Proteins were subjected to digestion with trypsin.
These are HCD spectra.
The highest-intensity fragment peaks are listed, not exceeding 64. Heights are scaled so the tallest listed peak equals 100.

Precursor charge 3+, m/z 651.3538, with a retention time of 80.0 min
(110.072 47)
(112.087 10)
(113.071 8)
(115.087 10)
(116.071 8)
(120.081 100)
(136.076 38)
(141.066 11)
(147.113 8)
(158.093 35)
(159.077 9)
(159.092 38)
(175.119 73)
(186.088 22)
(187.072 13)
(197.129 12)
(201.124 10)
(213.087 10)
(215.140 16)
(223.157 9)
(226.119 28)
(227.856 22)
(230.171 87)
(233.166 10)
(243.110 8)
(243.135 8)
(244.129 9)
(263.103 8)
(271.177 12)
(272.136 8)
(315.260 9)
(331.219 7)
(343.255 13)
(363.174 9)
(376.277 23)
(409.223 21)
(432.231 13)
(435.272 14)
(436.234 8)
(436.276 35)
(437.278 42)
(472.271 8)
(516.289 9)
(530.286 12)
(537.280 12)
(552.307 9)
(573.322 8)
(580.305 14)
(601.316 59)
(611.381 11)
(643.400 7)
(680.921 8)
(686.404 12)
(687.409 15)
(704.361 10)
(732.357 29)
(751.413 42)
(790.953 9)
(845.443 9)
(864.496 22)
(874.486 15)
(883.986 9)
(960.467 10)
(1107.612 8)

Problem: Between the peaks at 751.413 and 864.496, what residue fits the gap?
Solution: Observed difference: 113.083. Matching residue: leucine or isoleucine (L/I). Residue mass: 113.084.

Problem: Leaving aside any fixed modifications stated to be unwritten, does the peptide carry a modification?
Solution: Yes, this peptide has a TMT 6/10/11-plex tag on K8.

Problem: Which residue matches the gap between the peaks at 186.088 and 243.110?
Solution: The gap is 57.022, which matches glycine (G), residue mass 57.021.

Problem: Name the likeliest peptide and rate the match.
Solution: NAGEMIDK[TMT6plex]LTLTFNR (prob. 99%)

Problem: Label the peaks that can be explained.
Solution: 120.081 is Imm-F | 230.171 is whole tag | 175.119 is y1 | 751.413 is y6 | 158.093 is a2 | 186.088 is b2 | 864.496 is y7 | 537.280 is y4 | 611.381 is y8(2+) | 112.087 is Imm-R-NH3 | 790.953 is y11(2+) | 883.986 is y13(2+) | 272.136 is y2-NH3 | 243.110 is b3 | 436.234 is y3